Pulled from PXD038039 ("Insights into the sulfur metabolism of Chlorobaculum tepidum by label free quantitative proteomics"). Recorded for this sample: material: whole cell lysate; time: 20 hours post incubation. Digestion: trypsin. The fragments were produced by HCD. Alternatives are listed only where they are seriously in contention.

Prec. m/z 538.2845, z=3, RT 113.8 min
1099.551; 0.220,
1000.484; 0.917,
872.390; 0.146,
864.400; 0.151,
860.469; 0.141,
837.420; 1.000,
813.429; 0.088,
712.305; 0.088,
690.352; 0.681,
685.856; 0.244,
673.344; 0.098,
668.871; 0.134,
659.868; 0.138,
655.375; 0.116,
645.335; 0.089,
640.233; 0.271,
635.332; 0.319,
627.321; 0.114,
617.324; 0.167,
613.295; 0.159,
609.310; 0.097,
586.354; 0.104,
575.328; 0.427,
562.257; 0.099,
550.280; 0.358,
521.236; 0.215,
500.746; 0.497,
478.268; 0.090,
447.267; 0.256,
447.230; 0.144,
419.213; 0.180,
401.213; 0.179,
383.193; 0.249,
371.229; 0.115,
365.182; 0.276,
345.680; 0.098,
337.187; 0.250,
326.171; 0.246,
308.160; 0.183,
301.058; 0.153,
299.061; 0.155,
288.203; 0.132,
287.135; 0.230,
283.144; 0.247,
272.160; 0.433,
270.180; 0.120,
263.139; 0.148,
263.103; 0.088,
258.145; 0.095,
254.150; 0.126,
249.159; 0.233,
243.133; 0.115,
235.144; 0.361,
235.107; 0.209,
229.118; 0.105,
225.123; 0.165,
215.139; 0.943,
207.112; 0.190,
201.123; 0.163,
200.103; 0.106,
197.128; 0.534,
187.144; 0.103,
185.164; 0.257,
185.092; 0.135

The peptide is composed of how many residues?
The peptide has 14 residues.

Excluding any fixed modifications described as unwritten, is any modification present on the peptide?
Modifications to report: none.

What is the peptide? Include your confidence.
ELTGLVYFDQSGRK, 99%

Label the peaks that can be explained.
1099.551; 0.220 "y9",
1000.484; 0.917 "y8",
872.390; 0.146 "?",
864.400; 0.151 "?",
860.469; 0.141 "?",
837.420; 1.000 "y7",
813.429; 0.088 "?",
712.305; 0.088 "?",
690.352; 0.681 "y6",
685.856; 0.244 "y12^2+",
673.344; 0.098 "?",
668.871; 0.134 "?",
659.868; 0.138 "?",
655.375; 0.116 "?",
645.335; 0.089 "?",
640.233; 0.271 "?",
635.332; 0.319 "y11^2+",
627.321; 0.114 "?",
617.324; 0.167 "?",
613.295; 0.159 "?",
609.310; 0.097 "?",
586.354; 0.104 "?",
575.328; 0.427 "y5",
562.257; 0.099 "?",
550.280; 0.358 "y9^2+",
521.236; 0.215 "?",
500.746; 0.497 "y8^2+",
478.268; 0.090 "?",
447.267; 0.256 "y4",
447.230; 0.144 "?",
419.213; 0.180 "y7^2+",
401.213; 0.179 "?",
383.193; 0.249 "b4-H2O",
371.229; 0.115 "int. TGLV",
365.182; 0.276 "?",
345.680; 0.098 "y6^2+",
337.187; 0.250 "?",
326.171; 0.246 "b3-H2O",
308.160; 0.183 "?",
301.058; 0.153 "?",
299.061; 0.155 "?",
288.203; 0.132 "?",
287.135; 0.230 "?",
283.144; 0.247 "?",
272.160; 0.433 "int. LTG",
270.180; 0.120 "int. GLV",
263.139; 0.148 "int. VY",
263.103; 0.088 "int. FD",
258.145; 0.095 "?",
254.150; 0.126 "int. LTG-H2O",
249.159; 0.233 "?",
243.133; 0.115 "b2",
235.144; 0.361 "int. VY-CO",
235.107; 0.209 "int. FD-CO",
229.118; 0.105 "?",
225.123; 0.165 "b2-H2O",
215.139; 0.943 "a2",
207.112; 0.190 "?",
201.123; 0.163 "?",
200.103; 0.106 "?",
197.128; 0.534 "?",
187.144; 0.103 "?",
185.164; 0.257 "?",
185.092; 0.135 "?"